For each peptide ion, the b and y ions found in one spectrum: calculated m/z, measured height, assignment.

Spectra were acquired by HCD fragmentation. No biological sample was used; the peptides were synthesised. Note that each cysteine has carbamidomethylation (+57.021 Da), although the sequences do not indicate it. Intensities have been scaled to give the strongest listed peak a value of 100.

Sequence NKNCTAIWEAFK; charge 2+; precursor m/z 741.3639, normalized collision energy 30
147.113 27 y1
243.145 41 b2
294.181 36 y2
357.188 23 b3
365.218 33 y3
494.261 24 y4
494.737 3 b8^2+
517.219 8 b4
559.258 6 b9^2+
563.273 1 y9^2+
594.777 3 b10^2+
618.266 4 b5
680.340 59 y5
684.342 43 y11^2+
793.424 20 y6
802.388 19 b7
864.461 24 y7
965.509 33 y8
988.467 7 b8
1117.510 6 b9
1125.540 58 y9
1188.547 10 b10
1239.583 100 y10
1335.615 4 b11

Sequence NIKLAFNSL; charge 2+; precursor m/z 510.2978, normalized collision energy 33
132.102 73 y1
219.134 100 y2
228.134 40 b2
333.177 7 y3
356.229 9 b3
401.235 2 b7^2+
444.751 5 b8^2+
469.313 38 b4
540.350 52 b5
687.419 56 b6
792.461 62 y7
801.462 29 b7
888.494 13 b8
905.545 3 y8

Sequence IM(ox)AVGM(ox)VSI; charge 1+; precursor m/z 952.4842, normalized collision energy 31
219.134 2 y2
261.127 49 b2
318.202 8 y3
332.164 100 b3
431.232 30 b4
465.238 4 y4
488.254 14 b5
635.289 24 b6
692.365 6 y7
734.358 12 b7
821.390 3 b8
839.400 3 y8

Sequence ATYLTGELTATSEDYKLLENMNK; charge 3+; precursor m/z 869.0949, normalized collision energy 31
147.113 27 y1
173.092 17 b2
261.156 23 y2
318.145 100 y5^2+
336.155 30 b3
392.196 10 y3
449.239 15 b4
506.239 18 y4
635.282 15 y5
742.359 8 y12^2+
748.366 18 y6
828.401 12 y14^2+
861.450 23 y7
878.925 19 y15^2+
935.467 21 y16^2+
1028.499 12 y18^2+
1079.023 20 y19^2+
1267.620 11 y22^2+
1267.635 11 y10
1483.710 11 y12

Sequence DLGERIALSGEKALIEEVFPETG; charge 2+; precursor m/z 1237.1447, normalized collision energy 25
403.182 39 y4
550.251 26 y5
649.319 4 y6
684.367 3 b6
755.405 3 b7
778.362 5 y7
848.467 5 b16^2+
868.489 9 b8
907.404 8 y8
912.989 6 b17^2+
955.521 3 b9
962.523 29 b18^2+
1020.488 3 y9
1030.057 3 y19^2+
1036.057 100 b19^2+
1084.583 5 b20^2+
1123.089 6 y21^2+
1141.585 5 b11
1149.105 26 b21^2+
1179.631 31 y22^2+
1199.629 29 b22^2+
1340.717 5 b13
1566.885 4 b15

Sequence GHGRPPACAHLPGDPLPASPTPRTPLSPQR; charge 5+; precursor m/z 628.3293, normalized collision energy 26
175.119 1 y1
195.088 2 b2
200.619 1 y3^2+
252.109 1 b3
347.831 1 b10^3+
349.203 1 y6^2+
384.888 1 y10^3+
385.526 1 b11^3+
400.230 1 y3
408.210 1 b4
417.195 1 b8^2+
417.239 1 y11^3+
436.884 1 b13^3+
446.249 1 y12^3+
452.714 1 b9^2+
475.226 51 b14^3+
487.262 1 y4
502.279 64 y14^3+
507.577 30 b15^3+
521.243 9 b10^2+
526.304 2 y9^2+
539.974 1 y15^3+
545.272 6 b16^3+
572.325 1 y16^3+
576.828 1 y10^2+
577.785 14 b11^2+
601.302 1 b18^3+
610.667 1 y17^3+
625.354 17 y11^2+
630.313 1 b19^3+
654.823 1 b13^2+
662.025 3 y19^3+
668.870 16 y12^2+
673.353 1 b7
697.399 1 y6
699.720 1 y20^3+
704.389 11 y13^2+
712.336 46 b14^2+
745.406 1 y21^3+
752.915 100 y14^2+
760.862 17 b15^2+
809.457 1 y15^2+
817.404 19 b16^2+
857.984 4 y16^2+
901.449 1 b18^2+
904.421 1 b9
915.497 1 y17^2+
992.534 1 y19^2+
1041.479 1 b10
1154.564 3 b11

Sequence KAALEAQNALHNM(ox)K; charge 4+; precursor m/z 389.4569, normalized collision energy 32
147.113 26 y1
200.139 7 b2
271.176 66 b3
273.129 9 y4^2+
294.148 18 y2
329.671 12 y5^2+
356.703 7 b7^2+
365.189 23 y6^2+
383.212 3 b11^3+
384.261 100 b4
408.191 33 y3
422.211 17 y7^2+
486.240 5 y8^2+
513.303 43 b5
521.759 6 y9^2+
545.250 51 y4
584.340 9 b6
658.334 22 y5
712.399 5 b7
729.371 17 y6
843.414 15 y7

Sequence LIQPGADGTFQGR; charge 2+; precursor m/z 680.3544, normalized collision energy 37
175.119 5 y1
227.175 14 b2
232.140 7 y2
355.234 6 b3
360.199 5 y3
503.241 10 y10^2+
507.267 7 y4
608.315 4 y5
665.337 52 y6
780.363 16 y7
851.401 7 y8
908.422 23 y9
1005.475 100 y10
1133.533 4 y11

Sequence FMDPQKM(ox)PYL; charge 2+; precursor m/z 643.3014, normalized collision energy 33
132.102 22 y1
279.116 77 b2
295.165 44 y2
392.218 89 y3
394.143 100 b3
446.733 75 y7^2+
447.696 20 b7^2+
504.247 5 y8^2+
539.253 46 y4
619.254 20 b5
667.348 39 y5
747.349 64 b6
892.460 92 y7
894.385 74 b7
1007.487 24 y8

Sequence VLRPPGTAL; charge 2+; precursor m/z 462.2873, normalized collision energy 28
132.102 100 y1
203.139 35 y2
213.160 12 b2
304.187 4 y3
361.221 11 b7^2+
369.261 23 b3
396.740 15 b8^2+
412.753 5 y8^2+
458.261 2 y5
466.314 3 b4
555.314 20 y6
620.388 11 b6
711.415 61 y7
721.436 73 b7
824.499 22 y8

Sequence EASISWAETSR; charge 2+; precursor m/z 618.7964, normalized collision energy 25
175.119 2 y1
201.087 12 b2
262.151 3 y2
282.143 1 y5^2+
288.119 15 b3
363.199 10 y3
375.182 1 y6^2+
401.203 4 b4
418.698 3 y7^2+
475.241 2 y8^2+
488.235 3 b5
492.241 17 y4
518.757 3 y9^2+
554.275 1 y10^2+
563.278 46 y5
674.314 1 b6
745.352 1 b7
749.358 43 y6
836.390 100 y7
874.394 1 b8
949.474 11 y8
975.442 1 b9
1036.506 20 y9
1107.543 1 y10

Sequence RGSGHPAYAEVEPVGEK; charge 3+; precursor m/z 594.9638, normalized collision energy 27
147.113 5 y1
248.125 12 b5^2+
276.155 2 y2
296.651 18 b6^2+
332.170 98 b7^2+
333.177 14 y3
358.183 2 b4
379.208 1 y7^2+
413.701 43 b8^2+
432.245 1 y4
443.729 1 y8^2+
449.220 29 b9^2+
495.242 100 b5
513.741 36 b10^2+
529.298 31 y5
560.780 2 y10^2+
563.275 16 b11^2+
627.797 24 b12^2+
644.825 54 y12^2+
658.341 13 y6
663.332 6 b7
676.323 6 b13^2+
725.857 3 b14^2+
754.368 2 b15^2+
757.409 18 y7
813.892 1 y16^2+
818.889 3 b16^2+
826.395 2 b8
886.452 22 y8
897.433 2 b9
957.489 31 y9
1026.475 2 b10
1120.552 40 y10
1125.544 1 b11
1191.589 6 y11
1254.586 3 b12
1288.642 2 y12

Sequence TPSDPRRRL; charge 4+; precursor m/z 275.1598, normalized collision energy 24
199.108 4 b2
200.807 1 y4^3+
222.656 1 y3^2+
233.158 100 y5^3+
286.140 1 b3
288.203 1 y2
300.510 1 y7^3+
332.861 5 y8^3+
349.233 13 y5^2+
401.167 10 b4
406.746 1 y6^2+
450.262 2 y7^2+

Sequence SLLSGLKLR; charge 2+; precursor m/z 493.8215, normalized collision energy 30
175.119 6 y1
201.123 64 b2
288.203 4 y2
293.705 4 y5^2+
314.207 10 b3
337.221 25 y6^2+
393.763 61 y7^2+
401.239 3 b4
416.298 7 y3
450.305 11 y8^2+
458.261 1 b5
529.382 6 y4
571.345 1 b6
586.404 32 y5
673.436 100 y6
786.520 78 y7
812.524 1 b8
899.604 1 y8